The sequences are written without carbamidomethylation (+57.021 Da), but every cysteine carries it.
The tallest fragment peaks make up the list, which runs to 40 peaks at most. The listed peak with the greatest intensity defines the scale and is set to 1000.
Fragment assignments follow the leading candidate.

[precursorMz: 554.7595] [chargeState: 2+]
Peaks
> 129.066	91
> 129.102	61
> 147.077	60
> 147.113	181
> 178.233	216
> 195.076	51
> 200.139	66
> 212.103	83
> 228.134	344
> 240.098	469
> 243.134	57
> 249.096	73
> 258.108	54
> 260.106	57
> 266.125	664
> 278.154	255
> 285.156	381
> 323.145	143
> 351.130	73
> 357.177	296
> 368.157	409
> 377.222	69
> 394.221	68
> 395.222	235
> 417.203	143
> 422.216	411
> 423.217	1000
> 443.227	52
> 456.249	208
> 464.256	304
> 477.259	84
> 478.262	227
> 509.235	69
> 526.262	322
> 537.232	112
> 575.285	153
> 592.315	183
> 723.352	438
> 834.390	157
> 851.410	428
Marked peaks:
147.11: y1 +K
278.15: y2 +M
377.22: y3 +V
464.26: y4 +S
592.32: y5 +Q
723.35: y6 +M
851.41: y7 +Q
258.11: b2 +EQ
129.10: y1-H2O
575.29: y5-NH3
834.39: y7-NH3
417.20: y7-H2O++
240.10: b2-H2O
368.16: b3-H2O
Sequence: EQQMQSVMK
Estimated confidence: 99%
Close rivals: none found
Mods: none | Elemental formula: C44H77N13O16S2 | Monoisotopic mass: 1107.5053 Da | Precursor error: -0.7 ppm | Matched intensity: 38% | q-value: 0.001 | Precursor neutral mass: 1107.504 Da | Order not shown by the fragments: E1-Q2

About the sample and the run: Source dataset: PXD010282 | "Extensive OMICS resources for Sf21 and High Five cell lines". Species in the dataset: Spodoptera frugiperda and Trichoplusia ni. Recorded for this sample: strain: High Five; material: cells; extract: tryptic peptides, high pH reversed-phase prefractionated; method: MaxQuant Andromeda peak list, HCD FTMS. Digestion was done with trypsin. Multiply charged fragments may be listed at their singly charged m/z, since the data were charge-deconvoluted.